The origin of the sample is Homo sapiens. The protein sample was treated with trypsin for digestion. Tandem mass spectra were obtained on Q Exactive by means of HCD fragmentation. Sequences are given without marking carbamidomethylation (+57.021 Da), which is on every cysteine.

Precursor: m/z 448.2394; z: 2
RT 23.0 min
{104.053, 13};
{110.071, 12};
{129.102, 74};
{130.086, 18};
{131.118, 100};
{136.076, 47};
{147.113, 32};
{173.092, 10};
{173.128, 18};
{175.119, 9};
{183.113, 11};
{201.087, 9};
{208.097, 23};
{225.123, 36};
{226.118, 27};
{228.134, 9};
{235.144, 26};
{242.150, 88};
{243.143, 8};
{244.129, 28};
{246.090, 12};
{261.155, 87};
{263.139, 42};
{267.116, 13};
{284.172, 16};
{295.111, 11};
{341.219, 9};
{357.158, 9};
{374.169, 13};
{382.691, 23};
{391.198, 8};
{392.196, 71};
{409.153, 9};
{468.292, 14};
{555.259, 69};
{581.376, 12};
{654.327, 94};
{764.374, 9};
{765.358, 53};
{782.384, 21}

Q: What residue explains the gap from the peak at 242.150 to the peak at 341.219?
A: With a residue mass of 99.068, valine (V) matches the gap of 99.069.

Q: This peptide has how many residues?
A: Its length is 7 residues.

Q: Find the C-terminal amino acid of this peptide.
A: Lysine, K.

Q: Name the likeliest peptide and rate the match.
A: LQVYMNK
Match probability: 0.99

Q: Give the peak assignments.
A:
y5	654.33
b2	242.15
y2	261.16
y1-H2O	129.10
y3	392.20
y4	555.26
y6-NH3	765.36
Y immonium	136.08
int VY	263.14
b2-NH3	225.12
y1	147.11
y2-NH3	244.13
int VY-CO	235.14
y6	782.38
y1-NH3	130.09
M immonium	104.05
int YM-CO	267.12
int MN	246.09
int YM	295.11
int YMN	409.15
b3	341.22
int QV	228.13
int QVY	391.20
y2-H2O	243.14

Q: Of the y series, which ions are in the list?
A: y1, y2, y3, y4, y5 and y6.

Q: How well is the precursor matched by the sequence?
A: We calculate m/z 448.2389, so the error is +1.0 ppm.

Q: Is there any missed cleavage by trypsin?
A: Zero missed sites.

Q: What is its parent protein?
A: Armadillo repeat-containing X-linked protein 2 (ARMCX2, Q7L311), residues 465 to 471.